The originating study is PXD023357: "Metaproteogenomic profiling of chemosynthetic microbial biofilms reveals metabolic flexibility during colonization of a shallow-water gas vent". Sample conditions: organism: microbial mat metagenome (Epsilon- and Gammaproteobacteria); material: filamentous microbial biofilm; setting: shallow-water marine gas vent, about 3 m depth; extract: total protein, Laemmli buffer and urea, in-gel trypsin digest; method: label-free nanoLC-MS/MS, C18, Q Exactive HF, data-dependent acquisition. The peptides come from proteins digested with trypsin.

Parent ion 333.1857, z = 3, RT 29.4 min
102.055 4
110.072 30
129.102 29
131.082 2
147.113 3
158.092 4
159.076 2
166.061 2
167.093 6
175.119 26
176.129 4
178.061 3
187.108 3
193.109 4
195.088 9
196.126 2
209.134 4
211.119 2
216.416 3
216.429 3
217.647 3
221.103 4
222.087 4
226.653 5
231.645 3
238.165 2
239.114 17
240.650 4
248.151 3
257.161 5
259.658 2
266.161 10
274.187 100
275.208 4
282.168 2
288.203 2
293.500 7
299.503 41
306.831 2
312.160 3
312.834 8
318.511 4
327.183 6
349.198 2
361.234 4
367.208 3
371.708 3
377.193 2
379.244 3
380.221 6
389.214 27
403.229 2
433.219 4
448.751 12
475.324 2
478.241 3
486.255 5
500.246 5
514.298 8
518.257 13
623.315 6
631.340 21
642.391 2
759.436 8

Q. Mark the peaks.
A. [(175.119, "y1+"), (274.187, "y2+"), (389.214, "y3+"), (518.257, "y4+"), (631.340, "y5+"), (759.436, "y6+"), (380.221, "y6++"), (448.751, "y7++"), (299.503, "y7+++"), (239.114, "b2+"), (367.208, "b3+"), (240.650, "b4++"), (158.092, "y1-NH3+"), (257.161, "y2-NH3+"), (500.246, "y4-H2O+"), (371.708, "y6-NH3++"), (221.103, "b2-H2O+"), (349.198, "b3-H2O+"), (231.645, "b4-H2O++"), (211.119, "a2+"), (327.183, "precursor-H2O+++"), (238.165, "int. HK-CO"), (266.161, "int. HK"), (379.244, "int. HKL"), (486.255, "int. KLED"), (102.055, "imm E"), (110.072, "imm H")]

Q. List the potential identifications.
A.
1) THKLEDVR - high, 99%